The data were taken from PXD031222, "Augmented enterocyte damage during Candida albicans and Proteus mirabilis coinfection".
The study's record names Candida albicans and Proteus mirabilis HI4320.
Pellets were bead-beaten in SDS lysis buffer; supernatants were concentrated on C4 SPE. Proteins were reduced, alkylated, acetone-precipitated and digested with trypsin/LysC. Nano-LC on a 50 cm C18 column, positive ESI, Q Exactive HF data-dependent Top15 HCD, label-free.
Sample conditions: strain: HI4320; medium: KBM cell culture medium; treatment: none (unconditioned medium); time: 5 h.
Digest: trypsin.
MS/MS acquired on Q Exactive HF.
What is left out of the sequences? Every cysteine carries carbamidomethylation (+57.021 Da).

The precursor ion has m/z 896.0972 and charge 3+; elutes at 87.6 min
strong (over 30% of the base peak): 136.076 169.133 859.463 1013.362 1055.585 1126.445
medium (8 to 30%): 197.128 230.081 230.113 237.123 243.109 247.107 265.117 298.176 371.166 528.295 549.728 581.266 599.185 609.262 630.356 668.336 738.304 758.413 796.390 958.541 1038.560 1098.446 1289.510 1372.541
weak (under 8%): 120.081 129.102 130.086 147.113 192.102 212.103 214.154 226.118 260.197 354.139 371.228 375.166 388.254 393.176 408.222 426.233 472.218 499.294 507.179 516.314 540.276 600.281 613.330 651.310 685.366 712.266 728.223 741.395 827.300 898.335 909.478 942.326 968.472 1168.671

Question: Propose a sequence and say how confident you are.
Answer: ADVEGHECDIYTQLPVTQNQQLK
Certainty: 99%
Competing matches: none

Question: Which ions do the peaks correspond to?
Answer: y1 (147.113), y2 (260.197), y3 (388.254), y4 (516.314), y5 (630.356), y6 (758.413), y7 (859.463), y9 (1055.585), y9++ (528.295), y10 (1168.671), b6 (609.262), b7 (738.304), b8 (898.335), b9 (1013.362), b9++ (507.179), b10 (1126.445), b11 (1289.510), y1-H2O (129.102), y1-NH3 (130.086), y3-NH3 (371.228), y5-NH3 (613.330), y6-NH3 (741.395), y9-NH3 (1038.560), b12-H2O (1372.541), a6 (581.266), a10 (1098.446), PV-CO internal (169.133), PV internal (197.128), TQ-H2O internal (212.103), TQ internal (230.113), YT-CO internal (237.123), QN internal (243.109), YT-H2O internal (247.107), YT internal (265.117), PVT internal (298.176), QNQ internal (371.166), YTQ-H2O internal (375.166), YTQ internal (393.176), PVTQ internal (426.233), TQNQ internal (472.218), PVTQN internal (540.276), PVTQNQ internal (668.336), imm Y (136.076)

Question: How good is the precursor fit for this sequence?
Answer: The m/z calculates to 896.0974, so the error is -0.3 ppm.

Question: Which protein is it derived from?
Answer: Spermidine/putrescine import ATP-binding protein PotA (potA, B4EYI2, Proteus mirabilis), residues 262 to 284.

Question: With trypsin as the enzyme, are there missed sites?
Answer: No site was missed.

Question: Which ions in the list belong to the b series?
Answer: b6, b7, b8, b9, b10 and b11.